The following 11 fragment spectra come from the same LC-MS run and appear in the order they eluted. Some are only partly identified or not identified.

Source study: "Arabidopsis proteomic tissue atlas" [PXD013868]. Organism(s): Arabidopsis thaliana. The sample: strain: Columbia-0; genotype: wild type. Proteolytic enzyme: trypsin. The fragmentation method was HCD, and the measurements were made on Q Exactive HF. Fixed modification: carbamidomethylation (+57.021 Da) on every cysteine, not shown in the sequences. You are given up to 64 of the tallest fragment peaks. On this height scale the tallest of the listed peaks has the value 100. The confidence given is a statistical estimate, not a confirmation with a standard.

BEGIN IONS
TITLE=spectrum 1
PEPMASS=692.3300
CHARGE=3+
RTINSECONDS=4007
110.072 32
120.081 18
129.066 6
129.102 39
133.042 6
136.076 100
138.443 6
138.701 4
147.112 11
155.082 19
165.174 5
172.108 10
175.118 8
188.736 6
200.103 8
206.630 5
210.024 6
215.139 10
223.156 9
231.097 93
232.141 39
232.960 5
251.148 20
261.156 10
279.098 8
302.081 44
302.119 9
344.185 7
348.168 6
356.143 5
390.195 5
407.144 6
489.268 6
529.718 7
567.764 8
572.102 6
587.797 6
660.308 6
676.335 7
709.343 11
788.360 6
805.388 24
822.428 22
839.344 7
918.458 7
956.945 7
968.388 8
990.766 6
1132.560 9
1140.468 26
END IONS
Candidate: KSYTTQLITAEDGN[+0.9840]EFEK
Estimated confidence: fair
Other candidates: YNANDVHQDVLGCVVENK isolated at M+1 - speculative
Matched peaks, assuming the first: 120.081 immonium F, 129.102 y1-H2O, 136.076 immonium Y, 147.112 y1, 676.335 b12++, 709.343 b6, 822.428 b7, 839.344 y7, 968.388 y8, 1140.468 y10

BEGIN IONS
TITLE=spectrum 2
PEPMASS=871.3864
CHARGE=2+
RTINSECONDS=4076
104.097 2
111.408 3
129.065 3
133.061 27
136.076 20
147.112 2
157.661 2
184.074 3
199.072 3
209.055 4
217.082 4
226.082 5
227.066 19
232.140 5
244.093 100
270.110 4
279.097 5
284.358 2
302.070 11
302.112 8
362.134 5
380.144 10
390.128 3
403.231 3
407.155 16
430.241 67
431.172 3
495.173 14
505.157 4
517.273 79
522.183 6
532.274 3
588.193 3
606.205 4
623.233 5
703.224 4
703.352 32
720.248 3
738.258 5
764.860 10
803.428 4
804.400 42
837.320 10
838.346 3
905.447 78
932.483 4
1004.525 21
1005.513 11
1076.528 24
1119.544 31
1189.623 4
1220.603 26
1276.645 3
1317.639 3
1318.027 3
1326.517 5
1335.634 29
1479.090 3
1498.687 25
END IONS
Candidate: N[+0.9840]QYDTDVTTWSPTGR
Estimated confidence: fair
Other candidates: NQ[+0.9840]YDTDVTTWSPTGR - speculative
Matched peaks, assuming the first: 136.076 immonium Y, 199.072 DT-H2O internal, 217.082 DT internal, 226.082 b2-H2O, 227.066 b2-NH3, 232.140 y2, 244.093 b2, 279.097 YD internal, 362.134 YDT-H2O internal, 380.144 YDT internal, 390.128 b3-NH3, 407.155 b3, 430.241 y4, 495.173 YDTD internal, 505.157 b4-NH3, 517.273 y5, 522.183 b4, 606.205 b5-NH3, 623.233 b5, 703.352 y6, 720.248 b6-H2O, 738.258 b6, 804.400 y7, 837.320 b7, 905.447 y8, 1004.525 y9, 1119.544 y10, 1498.687 y13

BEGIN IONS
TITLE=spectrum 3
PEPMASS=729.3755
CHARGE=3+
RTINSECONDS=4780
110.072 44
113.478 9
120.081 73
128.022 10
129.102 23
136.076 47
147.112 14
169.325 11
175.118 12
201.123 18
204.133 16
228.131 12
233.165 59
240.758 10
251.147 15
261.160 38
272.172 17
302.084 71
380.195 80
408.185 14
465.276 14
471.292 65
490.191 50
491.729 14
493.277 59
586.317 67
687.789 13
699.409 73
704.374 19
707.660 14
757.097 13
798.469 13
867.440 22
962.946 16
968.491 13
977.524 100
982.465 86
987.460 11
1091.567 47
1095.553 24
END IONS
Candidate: no peptide assigned

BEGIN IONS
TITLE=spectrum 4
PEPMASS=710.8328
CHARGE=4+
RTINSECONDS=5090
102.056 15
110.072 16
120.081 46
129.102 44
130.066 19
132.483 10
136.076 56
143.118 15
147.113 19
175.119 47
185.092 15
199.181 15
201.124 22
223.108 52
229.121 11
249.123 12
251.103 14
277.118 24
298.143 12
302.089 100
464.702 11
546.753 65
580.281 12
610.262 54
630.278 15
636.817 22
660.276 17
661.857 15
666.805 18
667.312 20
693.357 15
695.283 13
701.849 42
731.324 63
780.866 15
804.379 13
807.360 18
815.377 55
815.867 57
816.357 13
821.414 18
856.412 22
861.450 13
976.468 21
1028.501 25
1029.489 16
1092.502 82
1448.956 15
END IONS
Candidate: QDRHEFDSFGLEVSVPSTIM[+15.9949]ENER isolated at M+2
Estimated confidence: good
Backbone bonds with an ion: 8 of 23
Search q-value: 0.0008
Matched peaks: 102.056 immonium E, 110.072 immonium H, 120.081 immonium F, 175.119 y1, 185.092 PS internal, 201.124 EV-CO internal, 229.121 EV internal, 249.123 EF-CO internal, 277.118 EF internal, 464.702 b7++, 546.753 y9++, 610.262 b10++, 666.805 b11++, 667.312 b11++ M+1, 731.324 b12++, 780.866 b13++, 807.360 y6, 815.377 b14-H2O++, 815.867 b14-NH3++, 1028.501 y9-CH4SO, 1092.502 y9

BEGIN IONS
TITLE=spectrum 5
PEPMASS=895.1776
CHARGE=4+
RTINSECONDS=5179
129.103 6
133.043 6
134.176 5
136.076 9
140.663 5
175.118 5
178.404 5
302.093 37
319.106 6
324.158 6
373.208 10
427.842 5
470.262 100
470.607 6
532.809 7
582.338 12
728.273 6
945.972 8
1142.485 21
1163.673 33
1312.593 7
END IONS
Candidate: KTVGILESHVVPPSDDSELTCGICFDSYPPEK isolated at M+1
Estimated confidence: tentative
Matched peaks: 129.103 y1-H2O, 133.043 immonium C(cam), 136.076 immonium Y, 319.106 TCG internal, 324.158 PPE internal, 373.208 y3, 470.262 y4, 532.809 b10++, 582.338 b11++, 945.972 b18++, 1142.485 y9, 1163.673 b11, 1312.593 y11

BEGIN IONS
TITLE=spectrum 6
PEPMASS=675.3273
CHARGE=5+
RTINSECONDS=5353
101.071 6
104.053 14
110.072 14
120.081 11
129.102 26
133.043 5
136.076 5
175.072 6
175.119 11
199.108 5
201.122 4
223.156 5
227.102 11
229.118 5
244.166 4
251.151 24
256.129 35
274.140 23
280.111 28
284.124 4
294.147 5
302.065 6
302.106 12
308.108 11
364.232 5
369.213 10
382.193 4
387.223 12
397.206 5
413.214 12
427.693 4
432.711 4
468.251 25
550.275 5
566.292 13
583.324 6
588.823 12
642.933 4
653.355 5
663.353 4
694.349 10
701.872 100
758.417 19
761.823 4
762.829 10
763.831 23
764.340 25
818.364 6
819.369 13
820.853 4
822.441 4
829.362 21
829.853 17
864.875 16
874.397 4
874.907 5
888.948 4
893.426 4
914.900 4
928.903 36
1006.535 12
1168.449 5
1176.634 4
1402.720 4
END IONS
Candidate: HLISDQCTGDRNEMAQLPEGITELLHHEK isolated at M+1
Estimated confidence: firm
Backbone bonds with an ion: 16 of 28
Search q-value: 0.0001
Matched peaks: 101.071 immonium Q, 104.053 immonium M, 110.072 immonium H, 129.102 y1-H2O, 133.043 immonium C(cam), 199.108 PE-CO internal, 201.122 IS internal, 223.156 a2, 227.102 PE internal, 251.151 b2, 284.124 PEG internal, 364.232 b3, 397.206 LPEG internal, 413.214 y3, 427.693 b7++, 468.251 y12+++, 550.275 y4, 566.292 b5, 588.823 y10++, 653.355 y11++, 663.353 y5, 694.349 b6, 701.872 y12++, 758.417 y13++, 763.831 b13++, 764.340 b13++ M+1, 820.853 b14-NH3++, 822.441 y14++, 829.362 b14++, 864.875 b15++, 893.426 y23+++, 928.903 b16++, 1006.535 y8, 1176.634 y10, 1402.720 y12

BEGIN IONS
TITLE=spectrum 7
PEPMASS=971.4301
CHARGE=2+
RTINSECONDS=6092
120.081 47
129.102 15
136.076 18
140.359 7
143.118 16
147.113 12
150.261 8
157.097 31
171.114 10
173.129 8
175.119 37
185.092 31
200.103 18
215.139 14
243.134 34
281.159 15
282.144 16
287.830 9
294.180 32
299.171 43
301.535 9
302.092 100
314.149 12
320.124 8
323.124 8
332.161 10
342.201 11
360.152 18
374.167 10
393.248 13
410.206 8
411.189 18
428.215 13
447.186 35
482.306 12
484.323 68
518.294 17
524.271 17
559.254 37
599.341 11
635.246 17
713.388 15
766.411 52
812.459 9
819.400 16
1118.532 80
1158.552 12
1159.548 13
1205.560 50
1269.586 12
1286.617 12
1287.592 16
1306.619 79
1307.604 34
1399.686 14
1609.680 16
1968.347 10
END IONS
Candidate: SPFDGMTSPAMWDTLER isolated at M+1
Estimated confidence: firm
Backbone bonds with an ion: 9 of 16
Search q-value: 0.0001
Matched peaks: 120.081 immonium F, 157.097 a2, 175.119 y1, 185.092 b2, 314.149 b3-H2O, 320.124 FDG internal, 332.161 b3, 447.186 b4, 518.294 y4, 635.246 b6, 819.400 y6, 1118.532 y9, 1205.560 y10, 1306.619 y11

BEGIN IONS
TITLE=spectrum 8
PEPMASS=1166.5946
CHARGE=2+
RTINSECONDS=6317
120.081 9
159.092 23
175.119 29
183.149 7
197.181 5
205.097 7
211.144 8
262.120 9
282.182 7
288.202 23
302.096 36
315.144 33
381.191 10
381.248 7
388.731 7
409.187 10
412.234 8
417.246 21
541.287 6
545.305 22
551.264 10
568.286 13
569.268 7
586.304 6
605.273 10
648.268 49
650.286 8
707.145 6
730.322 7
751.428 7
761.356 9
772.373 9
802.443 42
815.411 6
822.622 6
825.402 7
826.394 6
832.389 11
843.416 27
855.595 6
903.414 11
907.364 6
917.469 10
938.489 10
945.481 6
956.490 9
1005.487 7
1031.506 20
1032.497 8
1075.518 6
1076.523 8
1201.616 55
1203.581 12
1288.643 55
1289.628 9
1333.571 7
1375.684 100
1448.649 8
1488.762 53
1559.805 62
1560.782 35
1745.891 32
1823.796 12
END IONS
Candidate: LGTWQWALSSGLNDGSIQEIR isolated at M+1
Estimated confidence: firm
Backbone bonds with an ion: 13 of 20
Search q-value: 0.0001
Matched peaks: 159.092 immonium W, 175.119 y1, 288.202 y2, 315.144 WQ internal, 417.246 y3, 545.305 y4, 568.286 b5-H2O, 569.268 b5-NH3, 586.304 b5, 772.373 b6, 802.443 y7, 825.402 b7-H2O, 826.394 b7-NH3, 843.416 b7, 917.469 y8, 938.489 b8-H2O, 956.490 b8, 1031.506 y9, 1201.616 y11, 1288.643 y12, 1375.684 y13, 1488.762 y14, 1559.805 y15, 1745.891 y16

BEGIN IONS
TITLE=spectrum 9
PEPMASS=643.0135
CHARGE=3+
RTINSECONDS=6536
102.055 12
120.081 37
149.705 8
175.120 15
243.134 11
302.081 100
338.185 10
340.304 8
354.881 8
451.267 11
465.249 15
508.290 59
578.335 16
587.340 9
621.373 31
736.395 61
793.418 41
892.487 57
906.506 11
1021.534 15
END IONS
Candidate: N[+0.9840]LHVLSQLEGVDLGIYR
Estimated confidence: good
Backbone bonds with an ion: 11 of 16
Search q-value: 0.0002
Matched peaks: 102.055 immonium E, 175.120 y1, 243.134 LE internal, 338.185 y2, 451.267 y3, 465.249 b4, 508.290 y4, 578.335 b5, 621.373 y5, 736.395 y6, 793.418 b7, 892.487 y8, 906.506 b8, 1021.534 y9

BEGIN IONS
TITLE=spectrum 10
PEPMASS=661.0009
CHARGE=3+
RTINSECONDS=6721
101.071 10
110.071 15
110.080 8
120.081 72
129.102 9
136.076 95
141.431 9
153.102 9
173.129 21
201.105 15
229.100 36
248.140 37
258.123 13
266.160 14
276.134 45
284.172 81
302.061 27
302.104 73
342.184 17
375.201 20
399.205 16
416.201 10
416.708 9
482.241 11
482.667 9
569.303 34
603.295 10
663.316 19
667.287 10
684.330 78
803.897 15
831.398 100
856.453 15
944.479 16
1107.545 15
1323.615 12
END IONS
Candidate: QFVPMLGTYIFN[+0.9840]GIDHK
Estimated confidence: firm
Backbone bonds with an ion: 9 of 16
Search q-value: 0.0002
Matched peaks: 101.071 a1, 110.071 immonium H, 120.081 immonium F, 129.102 y1-H2O, 136.076 immonium Y, 201.105 PM-CO internal, 229.100 PM internal, 248.140 a2, 258.123 b2-H2O, 266.160 y2-H2O, 276.134 b2, 284.172 y2, 342.184 PML internal, 375.201 b3, 399.205 PMLG internal, 416.201 y7++, 569.303 y5, 603.295 b5, 663.316 PMLGTY internal, 684.330 y6, 803.897 y14++, 831.398 y7, 944.479 y8, 1107.545 y9

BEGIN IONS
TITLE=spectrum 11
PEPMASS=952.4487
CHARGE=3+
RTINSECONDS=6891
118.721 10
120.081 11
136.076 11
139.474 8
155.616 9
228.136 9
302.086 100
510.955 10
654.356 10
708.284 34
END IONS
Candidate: NINVNVVCPGFIASDMTAELGEDMEK isolated at M+2
Estimated confidence: tentative
Matched peaks: 120.081 immonium F, 228.136 b2, 654.356 b6, 708.284 y6